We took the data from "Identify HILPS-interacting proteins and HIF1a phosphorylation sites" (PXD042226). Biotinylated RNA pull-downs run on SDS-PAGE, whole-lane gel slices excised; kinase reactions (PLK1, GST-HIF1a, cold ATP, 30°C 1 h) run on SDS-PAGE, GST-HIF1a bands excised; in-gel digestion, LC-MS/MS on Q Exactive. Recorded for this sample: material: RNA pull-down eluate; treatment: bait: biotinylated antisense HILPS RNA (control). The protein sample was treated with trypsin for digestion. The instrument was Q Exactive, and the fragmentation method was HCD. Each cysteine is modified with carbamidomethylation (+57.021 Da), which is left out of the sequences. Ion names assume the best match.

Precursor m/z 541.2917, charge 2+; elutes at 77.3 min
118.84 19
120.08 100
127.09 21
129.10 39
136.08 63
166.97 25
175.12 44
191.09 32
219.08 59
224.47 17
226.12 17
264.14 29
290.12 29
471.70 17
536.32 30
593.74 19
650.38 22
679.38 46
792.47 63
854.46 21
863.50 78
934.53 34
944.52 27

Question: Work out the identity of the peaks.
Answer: y1 = 175.12, y4 = 536.32, y5 = 679.38, y6 = 792.47, y7 = 863.50, y8 = 934.53, b2 = 219.08, b3 = 290.12, b3-CH4SO = 226.12, a2 = 191.09, immonium Y = 136.08

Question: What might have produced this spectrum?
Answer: {"M(+15.99)AALE(+14.02)VYVR": 0.90}

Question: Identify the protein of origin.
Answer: Acetyl-CoA carboxylase 1 (ACACA, Q13085), residues 1147 to 1155.

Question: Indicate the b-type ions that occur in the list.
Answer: b2 and b3.